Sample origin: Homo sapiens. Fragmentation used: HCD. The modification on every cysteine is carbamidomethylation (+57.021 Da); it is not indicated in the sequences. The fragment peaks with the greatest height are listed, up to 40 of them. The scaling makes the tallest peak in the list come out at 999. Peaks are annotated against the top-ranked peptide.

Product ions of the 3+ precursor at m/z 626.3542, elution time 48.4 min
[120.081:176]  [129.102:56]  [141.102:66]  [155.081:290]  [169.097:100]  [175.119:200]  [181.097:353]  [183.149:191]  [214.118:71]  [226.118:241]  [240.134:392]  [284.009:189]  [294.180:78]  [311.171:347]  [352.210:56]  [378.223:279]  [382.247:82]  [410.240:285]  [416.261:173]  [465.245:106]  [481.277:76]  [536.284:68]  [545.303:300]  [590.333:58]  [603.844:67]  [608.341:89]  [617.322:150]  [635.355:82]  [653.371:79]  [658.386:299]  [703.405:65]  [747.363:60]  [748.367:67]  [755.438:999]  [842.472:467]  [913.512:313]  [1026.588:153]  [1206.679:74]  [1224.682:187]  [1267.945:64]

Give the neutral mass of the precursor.
The neutral mass is 1876.041 Da, from (m/z − 1.00728) × 3.

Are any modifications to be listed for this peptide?
No, none to report.

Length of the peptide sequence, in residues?
It has 19 residues.

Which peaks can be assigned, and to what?
175.119: y1 +R
416.261: y3 +QL
545.303: y4 +E
658.386: y5 +L
755.438: y6 +P
378.223: y6++
842.472: y7 +S
913.512: y8 +A
1026.588: y9 +L
1224.682: y11 +PT
653.371: b8
1206.679: y11-H2O
603.844: y11-H2O++
155.081: b2-H2O
226.118: b3-H2O
465.245: b6-H2O
536.284: b7-H2O
635.355: b8-H2O
141.102: int. AP-CO
169.097: int. AP
214.118: int. AAA
240.134: int. APA
311.171: int. APAA
410.240: int. PAAAV

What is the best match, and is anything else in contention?
ATAPAAAVPTLASPLEQLR [very high, 99%]